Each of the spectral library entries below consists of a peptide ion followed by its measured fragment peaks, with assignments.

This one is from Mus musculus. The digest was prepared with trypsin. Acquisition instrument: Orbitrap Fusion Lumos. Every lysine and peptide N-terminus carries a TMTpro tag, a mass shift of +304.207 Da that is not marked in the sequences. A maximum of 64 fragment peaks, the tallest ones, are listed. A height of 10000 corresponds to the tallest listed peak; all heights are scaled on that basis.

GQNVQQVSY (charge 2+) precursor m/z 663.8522
110.07[174]
111.25[124]
111.77[161]
117.92[140]
136.08[366] Imm-Y
146.09[585]
159.11[294] int VS-28
165.05[358]
170.81[158]
182.08[1073] y1
183.11[454]
186.12[212]
187.11[498] int VS
200.14[526] int VQ-28
202.16[188]
210.19[163]
221.09[194]
223.11[227]
226.08[238]
227.52[189]
228.13[911] int VQ
230.17[468]
231.65[271]
233.18[206]
239.11[778]
245.65[342]
248.29[189]
257.12[989] int QQ
269.11[1674] y2
280.13[308]
280.16[209]
297.16[292]
302.67[1015]
305.21[845] intact tag
312.18[248]
321.18[1033]
323.23[244]
329.70[1414]
339.16[191]
356.19[326] int VQQ
362.24[1272] b1
367.49[197]
407.72[373]
418.30[585]
451.32[379]
471.75[351]
478.23[244] y4-18
490.29[2394] b2
501.43[199]
529.80[200]
538.35[395]
564.40[645]
576.34[465] a3
603.34[219]
604.34[10000] b3
675.41[3110] a4
703.33[313]
703.41[8145] b4
720.43[345]
831.46[4214] b5
848.49[493]
915.53[237]
942.49[254] b6-17
959.52[2786] b6
Reliability: confident

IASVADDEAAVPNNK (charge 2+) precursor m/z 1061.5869
175.12[400]
178.31[228]
212.10[200] int PN
230.17[586]
232.18[268]
288.20[366]
305.21[1614] intact tag
323.23[165]
326.15[226] int PNN
368.16[252]
376.25[526]
388.29[605]
390.30[1284] a1
402.24[213]
418.30[3132] b1
451.32[788] y1
463.28[439]
472.25[188]
481.24[270]
488.34[177]
489.34[1486] b2
547.29[228]
548.37[202] a3
558.36[361] b3-18
565.36[856] y2
576.37[1647] b3
579.35[256]
580.35[716]
586.40[166]
616.32[251]
618.33[172]
620.34[182]
631.41[260]
647.44[435] a4
657.43[397] b4-18
659.40[621]
675.44[1156] b4
679.41[367] y3
741.31[228]
746.47[810] b5
758.45[270] y4-18
759.43[877] y4-17
775.46[332]
776.46[10000] y4
828.49[223]
861.50[898] b6
875.53[504] y5
941.58[165]
942.59[543]
946.57[294]
976.53[1476] b7
1077.57[238] a8
1105.57[1352] b8
1148.62[193] a9
1158.60[277] b9-18
1176.61[1817] b9
1229.64[396] b10-18
1247.64[3256] b10
1287.37[179]
1318.71[357]
1328.68[163]
1346.71[1865] b11
1968.04[179]
1979.66[170]
Reliability: confident

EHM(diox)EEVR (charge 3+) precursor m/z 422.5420
110.07[10000] Imm-H
111.07[714] Imm-H iso1
112.09[428] Imm-R-17
115.05[353]
116.07[271]
154.09[478]
156.08[1512]
158.09[807] y1-17
175.02[292]
175.12[2593] y1
187.96[403]
189.96[320]
209.10[267]
221.10[373]
230.17[391]
233.18[268]
235.02[340]
236.89[534]
250.92[347]
252.87[793]
257.16[509] y2-17
263.16[635]
265.08[550] int M(diox)E-28
270.88[529]
272.16[610]
274.19[2981] y2
277.16[328] b2-18^2+
282.88[826]
286.16[1892] b2^2+
293.08[813] int M(diox)E
301.10[332] int HM(diox)
305.21[1083] intact tag
323.22[1167]
330.21[518]
367.68[1065] b3^2+
370.75[286]
373.60[289]
380.26[440]
388.29[374]
392.72[329]
403.23[1442] y3
406.26[1420] a1
434.26[7168] b1
438.27[353]
451.32[848]
487.71[288] b5-18^2+
496.72[502] b5^2+
514.26[326] y4-18
522.36[289]
532.27[2157] y4
543.32[610] a2
553.24[328]
571.32[949] b2
582.24[269]
597.05[294]
610.28[312]
677.29[290] y5-18
695.30[5283] y5
832.36[3530] y6
855.84[290]
863.39[618] b4
894.02[327]
961.41[248]
1190.05[253]
Reliability: probable